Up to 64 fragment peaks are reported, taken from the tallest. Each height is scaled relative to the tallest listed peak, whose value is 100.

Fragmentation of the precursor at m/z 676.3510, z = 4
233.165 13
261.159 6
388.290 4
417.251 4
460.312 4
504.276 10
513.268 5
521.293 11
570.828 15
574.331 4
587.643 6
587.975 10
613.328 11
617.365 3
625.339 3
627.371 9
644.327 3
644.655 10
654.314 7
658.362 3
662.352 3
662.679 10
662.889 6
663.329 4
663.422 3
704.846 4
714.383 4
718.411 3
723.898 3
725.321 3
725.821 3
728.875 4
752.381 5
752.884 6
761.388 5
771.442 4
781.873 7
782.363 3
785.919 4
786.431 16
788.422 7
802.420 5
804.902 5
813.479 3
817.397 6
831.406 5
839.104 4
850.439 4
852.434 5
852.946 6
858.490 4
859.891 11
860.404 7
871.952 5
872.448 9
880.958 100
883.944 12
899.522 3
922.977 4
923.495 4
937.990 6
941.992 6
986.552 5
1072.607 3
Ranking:
* KMETSLAQ(deam)LEDMALVNRPDLLSAR (prob. 80%)
* other (prob. 20%)
Precursor neutral mass: 2701.375 Da
Labelled peaks:
- y9++, 521.293
- y10++, 570.828
- y11++, 627.371
- y23++++, 644.327
- b17+++, 644.655
- y12++, 662.889
- b13++, 725.321
- b13++ isotope, 725.821
- b7, 761.388
- y7, 771.442
- b14++, 781.873
- y14++, 785.919
- b15++, 831.406
- y15++, 850.439

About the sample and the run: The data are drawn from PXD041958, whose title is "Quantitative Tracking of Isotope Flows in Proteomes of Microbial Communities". Sample conditions: organism: acid mine drainage microbial community; material: biofilm; time: time point 0; setting: laboratory bioreactor, 40 °C, aerobic. Enzyme used for proteolysis: trypsin. The measurements used LTQ Orbitrap Velos as the mass spectrometer and CID for fragmentation.